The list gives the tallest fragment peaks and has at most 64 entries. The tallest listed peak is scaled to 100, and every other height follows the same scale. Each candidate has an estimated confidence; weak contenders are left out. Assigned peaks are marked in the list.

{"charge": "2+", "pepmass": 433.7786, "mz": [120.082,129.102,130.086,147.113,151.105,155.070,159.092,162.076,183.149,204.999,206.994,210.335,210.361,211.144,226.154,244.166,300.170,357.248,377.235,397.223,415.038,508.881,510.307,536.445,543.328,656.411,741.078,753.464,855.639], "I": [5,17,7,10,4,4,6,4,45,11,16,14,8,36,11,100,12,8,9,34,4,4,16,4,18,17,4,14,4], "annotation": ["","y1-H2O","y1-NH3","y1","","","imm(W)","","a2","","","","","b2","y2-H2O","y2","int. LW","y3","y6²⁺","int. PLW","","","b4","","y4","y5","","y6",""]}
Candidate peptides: {"LPLWLPK": 0.95}
Chemical formula: C45H71N9O8 | Calculated mass: 865.5426 Da | Precursor mass error: +0.1 ppm | Explained intensity: 81% | Backbone bonds with an ion: 6 of 6 | Precursor neutral mass: 865.543 Da | Termini: one end was not made by the enzyme

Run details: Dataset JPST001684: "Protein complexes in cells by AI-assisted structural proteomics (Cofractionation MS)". Species: Bacillus subtilis subsp. subtilis str. 168. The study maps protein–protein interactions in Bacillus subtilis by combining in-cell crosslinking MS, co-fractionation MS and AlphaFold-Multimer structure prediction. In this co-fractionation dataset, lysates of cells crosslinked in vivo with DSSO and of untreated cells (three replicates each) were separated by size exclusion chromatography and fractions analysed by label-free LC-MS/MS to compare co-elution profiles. Sample details: strain: 168. The protease used was trypsin. Tandem mass spectra were obtained on Q Exactive.